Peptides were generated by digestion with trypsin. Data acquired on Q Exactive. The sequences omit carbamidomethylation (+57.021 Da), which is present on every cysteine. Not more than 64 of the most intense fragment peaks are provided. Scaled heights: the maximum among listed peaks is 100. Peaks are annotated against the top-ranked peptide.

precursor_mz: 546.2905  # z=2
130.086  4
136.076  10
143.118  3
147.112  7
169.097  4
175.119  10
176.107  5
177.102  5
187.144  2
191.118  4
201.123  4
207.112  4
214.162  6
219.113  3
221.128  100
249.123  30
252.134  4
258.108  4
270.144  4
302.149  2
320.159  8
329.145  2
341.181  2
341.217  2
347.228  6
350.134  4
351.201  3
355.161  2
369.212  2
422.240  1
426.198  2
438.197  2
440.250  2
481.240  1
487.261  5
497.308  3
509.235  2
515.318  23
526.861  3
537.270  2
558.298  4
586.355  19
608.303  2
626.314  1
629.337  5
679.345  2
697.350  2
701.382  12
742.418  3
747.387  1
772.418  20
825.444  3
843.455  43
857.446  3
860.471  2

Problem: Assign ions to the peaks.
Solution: 147.112 = y1 +K, 347.228 = y3 +TV, 515.318 = y5 +PA, 586.355 = y6 +A, 701.382 = y7 +D, 772.418 = y8 +A, 843.455 = y9 +A, 249.123 = b2 +TF, 320.159 = b3 +A, 130.086 = y1-NH3, 497.308 = y5-H2O, 825.444 = y9-H2O, 302.149 = b3-H2O, 221.128 = a2, 169.097 = int AP, 191.118 = int FA-CO, 201.123 = int TV, 219.113 = int FA, 252.134 = int PAT-H2O, 258.108 = int AAD, 270.144 = int PAT, 329.145 = int AADA, 341.181 = int APAT, 355.161 = int ADAP, 369.212 = int PATV

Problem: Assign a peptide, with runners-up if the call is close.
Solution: {"TFAADAPATVK": "confident"}

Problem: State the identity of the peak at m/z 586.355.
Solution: Ion: y6. m/z: 586.355. Corresponds to the last 6 residues (APATVK), charge 1+.

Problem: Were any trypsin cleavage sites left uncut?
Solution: Missed sites: 0.

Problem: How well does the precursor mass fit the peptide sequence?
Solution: The computed m/z is 546.2902; the error is therefore +0.5 ppm.